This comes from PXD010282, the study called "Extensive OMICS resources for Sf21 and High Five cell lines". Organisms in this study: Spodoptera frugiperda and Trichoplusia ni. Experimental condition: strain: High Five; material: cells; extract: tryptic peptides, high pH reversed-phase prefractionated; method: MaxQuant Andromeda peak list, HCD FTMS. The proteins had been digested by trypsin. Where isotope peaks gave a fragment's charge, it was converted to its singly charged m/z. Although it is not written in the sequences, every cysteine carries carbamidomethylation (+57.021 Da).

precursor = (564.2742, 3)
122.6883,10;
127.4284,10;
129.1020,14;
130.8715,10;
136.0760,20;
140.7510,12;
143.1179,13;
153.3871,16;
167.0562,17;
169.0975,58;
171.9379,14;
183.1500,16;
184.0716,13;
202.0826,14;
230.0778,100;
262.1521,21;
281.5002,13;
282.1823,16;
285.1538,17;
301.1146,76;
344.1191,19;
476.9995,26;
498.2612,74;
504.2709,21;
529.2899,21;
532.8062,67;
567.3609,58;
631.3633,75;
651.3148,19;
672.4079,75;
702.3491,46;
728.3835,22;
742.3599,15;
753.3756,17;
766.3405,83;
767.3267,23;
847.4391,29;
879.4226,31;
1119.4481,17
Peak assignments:
y2 +SR 262.1521
y5 +M(+15.99)EI 651.3148
y6 +D 766.3405
y7 +I 879.4226
b2 +ND 230.0778
b3 +A 301.1146
a2 202.0826
int VAGG 285.1538
Candidates, best first:
* NDAVVAGGGAIDM(+15.99)EISR	fairly high, 90%
Molecular formula: C68H115N21O27S | Mass error: +0.9 ppm | Intensity explained: 30% | Protein's organism: Trichoplusia ni | Measured neutral mass: 1689.801 Da